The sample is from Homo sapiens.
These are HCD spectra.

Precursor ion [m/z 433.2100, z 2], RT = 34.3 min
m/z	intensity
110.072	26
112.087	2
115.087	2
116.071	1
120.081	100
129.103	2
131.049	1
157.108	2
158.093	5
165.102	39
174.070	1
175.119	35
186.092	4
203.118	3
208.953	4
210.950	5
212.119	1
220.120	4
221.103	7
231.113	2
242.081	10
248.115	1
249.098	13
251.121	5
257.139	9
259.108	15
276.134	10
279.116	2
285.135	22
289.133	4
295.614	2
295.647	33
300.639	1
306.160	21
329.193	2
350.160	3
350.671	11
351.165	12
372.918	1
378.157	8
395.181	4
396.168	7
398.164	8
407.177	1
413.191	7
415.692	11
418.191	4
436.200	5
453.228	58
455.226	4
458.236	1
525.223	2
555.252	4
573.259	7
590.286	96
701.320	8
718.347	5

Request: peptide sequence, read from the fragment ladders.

For precursor m/z 433.2100 and charge 2+: neutral mass 864.405 Da.

y series, C-terminal end first, starting from the mass of water plus a proton (19.018):
y1 175.119: +156.101 = R
y2 306.160: +131.041 = M
y3 453.228: +147.068 = F
y4 590.286: +137.058 = H
y5 718.347: +128.061 = Q
What is left from the last y ion to MH+: 147.07 = F

From the N-terminus, the b series, with one proton (1.007) as its origin:
b2 276.134: +275.127 = a gap, perhaps F + Q, or K + M(+15.99)
b3 413.191: +137.057 = H
End of the b ladder to MH+ - H2O: 434.21 = unidentified residues

Spectrum assigned to FQHFMR (calc. 864.406 Da).

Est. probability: 0.99
Marked peaks: y1 at 175.119, y2 at 306.160, y3 at 453.228, y4 at 590.286, y4++ at 295.647, y5 at 718.347, b2 at 276.134, b3 at 413.191, y1-H2O at 157.108, y1-NH3 at 158.093, y2-NH3 at 289.133, y3-NH3 at 436.200, y4-NH3 at 573.259, y5-NH3 at 701.320, y5-NH3++ at 351.165, b2-NH3 at 259.108, b3-H2O at 395.181, b3-NH3 at 396.168, internal FM-CO at 251.121, internal HF-CO at 257.139, internal FM at 279.116, internal HF at 285.135, imm. H at 110.072, imm. R-NH3 at 112.087, imm. F at 120.081